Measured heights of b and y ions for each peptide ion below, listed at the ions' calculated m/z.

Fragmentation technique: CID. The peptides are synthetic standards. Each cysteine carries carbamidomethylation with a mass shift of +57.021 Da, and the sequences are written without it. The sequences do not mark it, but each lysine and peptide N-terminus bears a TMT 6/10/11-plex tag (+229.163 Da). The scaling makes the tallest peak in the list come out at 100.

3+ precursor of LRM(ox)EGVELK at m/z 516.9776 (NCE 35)
376.276 100 y1+
388.220 100 b4++
489.360 100 y2+
499.355 50 b2+
530.787 50 b7++
618.402 100 y3+
774.492 50 y5+

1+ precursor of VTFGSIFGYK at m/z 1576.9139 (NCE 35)
539.339 8 y2+
577.355 7 b3+
596.361 30 y3+
634.376 13 b4+
721.408 39 b5+
743.429 55 y4+
834.492 45 b6+
856.513 17 y5+
943.545 13 y6+
981.561 54 b7+
1000.567 33 y7+
1038.582 55 b8+
1147.635 32 y8+
1201.646 62 b9+
1248.683 100 y9+

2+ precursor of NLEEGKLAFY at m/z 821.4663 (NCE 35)
329.150 1 y2+
344.213 12 b1+
457.297 9 b2+
528.800 2 y7++
565.335 41 b6++
586.340 19 b3+
621.877 38 b7++
649.863 5 y9++
657.395 82 b8++
715.382 21 b4+
730.929 100 b9++
772.404 4 b5+
870.529 3 y5+
927.550 23 y6+
1056.593 17 y7+
1129.662 3 b6+
1185.635 10 y8+
1242.746 1 b7+
1298.719 6 y9+

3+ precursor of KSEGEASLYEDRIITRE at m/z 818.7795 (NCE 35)
394.243 95 y6++
402.255 9 b3++
405.209 9 y3+
430.766 5 b4++
451.756 36 y7++
495.287 27 b5++
516.278 9 y8++
518.293 14 y4+
530.806 32 b6++
574.322 50 b7++
587.428 23 b1+
597.809 14 y9++
631.377 64 y5+
654.351 14 y10++
674.460 14 b2+
697.867 14 y11++
712.395 27 b9++
733.386 91 y12++
776.917 55 b10++
787.478 55 y6+
797.907 100 y13++
803.503 55 b3+
826.418 18 y14++
834.430 41 b11++
860.524 9 b4+
890.939 9 y15++
902.505 5 y7+
912.481 14 b12++
934.455 27 y16++
969.023 9 b13++
989.567 55 b5+
1025.565 27 b14++
1060.604 9 b6+
1076.089 27 b15++
1147.636 9 b7+
1260.720 5 b8+
1552.826 14 b10+
1667.853 36 b11+